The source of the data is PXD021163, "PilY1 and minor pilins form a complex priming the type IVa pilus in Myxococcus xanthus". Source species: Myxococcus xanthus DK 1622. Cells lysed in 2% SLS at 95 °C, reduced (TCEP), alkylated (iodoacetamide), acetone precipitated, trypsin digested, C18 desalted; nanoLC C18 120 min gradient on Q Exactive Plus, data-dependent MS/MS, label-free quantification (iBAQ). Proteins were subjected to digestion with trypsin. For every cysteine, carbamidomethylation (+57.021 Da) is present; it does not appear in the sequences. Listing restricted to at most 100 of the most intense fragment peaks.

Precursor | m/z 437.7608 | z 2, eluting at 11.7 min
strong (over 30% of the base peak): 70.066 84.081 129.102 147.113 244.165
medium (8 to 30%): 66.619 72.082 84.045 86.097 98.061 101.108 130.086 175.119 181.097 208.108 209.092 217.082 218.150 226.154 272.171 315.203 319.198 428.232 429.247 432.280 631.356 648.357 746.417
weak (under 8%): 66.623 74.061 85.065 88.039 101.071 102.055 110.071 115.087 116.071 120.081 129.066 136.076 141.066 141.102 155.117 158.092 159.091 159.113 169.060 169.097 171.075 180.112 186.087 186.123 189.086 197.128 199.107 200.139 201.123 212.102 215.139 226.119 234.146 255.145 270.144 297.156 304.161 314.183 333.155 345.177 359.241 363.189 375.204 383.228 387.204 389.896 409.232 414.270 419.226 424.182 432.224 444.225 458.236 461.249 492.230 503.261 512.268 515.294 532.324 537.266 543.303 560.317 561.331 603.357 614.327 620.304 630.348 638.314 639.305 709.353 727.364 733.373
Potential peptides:
  KGQFVAPK, 0.99
Modified residues: none
Calculated monoisotopic mass: 873.5072 Da
Precursor mass error: -0.2 ppm
Share of listed intensity explained: 60%
Backbone bonds with an ion: 7 of 7
Protein: 3-deoxy-8-phosphooctulonate synthase (kdsA, Q1DDB8)
Residues: 140-147
Organism: Myxococcus xanthus
Order taken from the database: none
Peaks accounted for:
- imm K-NH3, 84.081
- y1-H2O, 129.102
- imm P, 70.066
- y2, 244.165
- y1, 147.113
- y1-NH3, 130.086
- y7, 746.417
- imm Q-NH3, 84.045
- b6, 631.356
- y2-H2O, 226.154
- imm V, 72.082
- prec-NH3²⁺, 429.247
- a1, 101.108
- y3, 315.203
- imm Q, 101.071
- int GQF, 333.155
- b6-NH3, 614.327
- b5, 560.317
- a6, 603.357
- y5, 561.331
- b2-NH3, 169.097
- b3-NH3, 297.156
- b4-NH3, 444.225
- int GQFV, 432.224
- imm F, 120.081
- b4, 461.249
- y4, 414.270
- int QFV, 375.204
- b3, 314.183
- b2, 186.123
- a5, 532.324
Apparently also in the isolation window: QPSELTAK (2+), giving y2 218.150, b2 226.119, y3 319.198, y4 432.280, y6 648.357, b7 727.364